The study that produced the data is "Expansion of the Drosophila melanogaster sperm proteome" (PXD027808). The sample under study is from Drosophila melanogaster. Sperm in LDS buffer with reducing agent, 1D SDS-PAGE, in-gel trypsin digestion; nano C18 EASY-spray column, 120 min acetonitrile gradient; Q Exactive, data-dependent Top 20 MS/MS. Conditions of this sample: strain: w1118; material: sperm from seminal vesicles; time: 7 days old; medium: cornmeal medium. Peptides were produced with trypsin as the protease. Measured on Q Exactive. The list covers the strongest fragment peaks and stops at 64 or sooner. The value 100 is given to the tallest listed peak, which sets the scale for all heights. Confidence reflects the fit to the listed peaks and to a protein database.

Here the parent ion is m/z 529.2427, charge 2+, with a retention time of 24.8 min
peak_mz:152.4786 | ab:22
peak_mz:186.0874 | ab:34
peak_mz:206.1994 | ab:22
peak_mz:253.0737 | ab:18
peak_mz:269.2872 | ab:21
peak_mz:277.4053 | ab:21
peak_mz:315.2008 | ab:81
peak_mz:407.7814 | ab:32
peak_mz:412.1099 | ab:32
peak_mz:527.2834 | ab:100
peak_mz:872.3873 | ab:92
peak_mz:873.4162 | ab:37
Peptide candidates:
1. GQTEDPDPAK | 0.90
Modified residues: none; Formula: C43H68N12O19; Error: -1.4 ppm; Intensity explained: 60%; Bond coverage: 3 of 9; Organism: Drosophila melanogaster; Neutral mass: 1056.471 Da; Stretches of unproven order: G1-Q2, T3-D5, P6-D7, P8-K10
Marked peaks:
186.0874,b2
315.2008,y3
527.2834,y5
872.3873,y8